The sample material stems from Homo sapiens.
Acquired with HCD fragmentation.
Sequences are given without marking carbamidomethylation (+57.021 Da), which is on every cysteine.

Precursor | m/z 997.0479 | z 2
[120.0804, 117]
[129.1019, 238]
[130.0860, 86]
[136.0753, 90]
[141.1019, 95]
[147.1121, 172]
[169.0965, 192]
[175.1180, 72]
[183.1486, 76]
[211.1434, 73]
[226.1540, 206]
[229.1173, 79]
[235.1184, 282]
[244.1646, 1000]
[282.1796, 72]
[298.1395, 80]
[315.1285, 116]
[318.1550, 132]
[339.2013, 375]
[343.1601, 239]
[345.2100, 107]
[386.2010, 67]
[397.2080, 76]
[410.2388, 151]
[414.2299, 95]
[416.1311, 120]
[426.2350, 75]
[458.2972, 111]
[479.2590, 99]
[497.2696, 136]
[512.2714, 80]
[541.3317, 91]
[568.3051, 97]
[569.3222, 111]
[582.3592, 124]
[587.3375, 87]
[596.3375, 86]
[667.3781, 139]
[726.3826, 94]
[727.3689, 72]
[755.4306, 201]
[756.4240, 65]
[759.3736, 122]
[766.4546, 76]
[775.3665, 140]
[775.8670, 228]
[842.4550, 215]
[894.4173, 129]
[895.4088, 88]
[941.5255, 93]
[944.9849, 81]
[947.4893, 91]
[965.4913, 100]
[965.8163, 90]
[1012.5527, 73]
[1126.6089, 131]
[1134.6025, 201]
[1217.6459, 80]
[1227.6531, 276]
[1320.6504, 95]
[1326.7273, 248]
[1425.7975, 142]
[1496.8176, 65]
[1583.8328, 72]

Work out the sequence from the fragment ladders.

From precursor m/z 997.0479 and charge 2+, the neutral mass comes to 1992.081 Da.

y series read C-terminus first; origin at water plus a proton (19.018):
y1 147.1121: +128.0943 = K
y2 244.1646: +97.0525 = P
y3 345.2100: +101.0454 = T
y4 458.2972: +113.0872 = L/I
y5 587.3375: +129.0403 = E
y7 755.4306: +168.0931 = tentatively A + P, order unknown
y8 842.4550: +87.0244 = S
y9 941.5255: +99.0705 = V
y10 1012.5527: +71.0272 = A
y11 1126.6089: +114.0562 = N
y12 1227.6531: +101.0442 = T
y13 1326.7273: +99.0742 = V
y14 1425.7975: +99.0702 = V
y15 1496.8176: +71.0201 = A
y16 1583.8328: +87.0152 = S
From the last y ion to the intact peptide (MH+): 409.26 = a stretch of undetermined residues

For the b series, read from the N-terminus and start from a proton (1.007):
b2 169.0965: +168.0892 = tentatively A + P, order unknown
b3 282.1796: +113.0831 = L/I
b4 410.2388: +128.0592 = Q
b5 497.2696: +87.0308 = S
b6 568.3051: +71.0355 = A
b7 667.3781: +99.0730 = V
b8 766.4546: +99.0765 = V

Result: (168.0892 Da)LQSAVVTNAVS(168.0931 Da)ELTPK, incomplete where a mass is shown. I and L are not distinguished.

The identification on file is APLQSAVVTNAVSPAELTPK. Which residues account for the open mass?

Gap 168.0892 -> AP (168.090)
Gap 168.0931 -> PA (168.090)
Calculated mass 1992.089 Da; observed 1992.081 Da.

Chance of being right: 99%
Identified fragments: 129.1019 = y1-H2O, 130.0860 = y1-NH3, 141.1019 = a2, 147.1121 = y1, 169.0965 = b2, 183.1486 = internal PL-CO, 211.1434 = internal PL, 226.1540 = y2-H2O, 244.1646 = y2, 282.1796 = b3, 298.1395 = internal PAE, 339.2013 = internal PLQ, 345.2100 = y3, 386.2010 = internal QSAV, 410.2388 = b4, 414.2299 = internal VVTN, 426.2350 = internal PLQS, 458.2972 = y4, 479.2590 = b5-H2O, 497.2696 = b5, 512.2714 = internal PAELT, 568.3051 = b6, 569.3222 = y5-H2O, 587.3375 = y5, 596.3375 = internal PLQSAV, 667.3781 = b7, 755.4306 = y7, 766.4546 = b8, 842.4550 = y8, 941.5255 = y9, 1012.5527 = y10, 1126.6089 = y11, 1134.6025 = b12-NH3, 1227.6531 = y12, 1326.7273 = y13, 1425.7975 = y14, 1496.8176 = y15, 1583.8328 = y16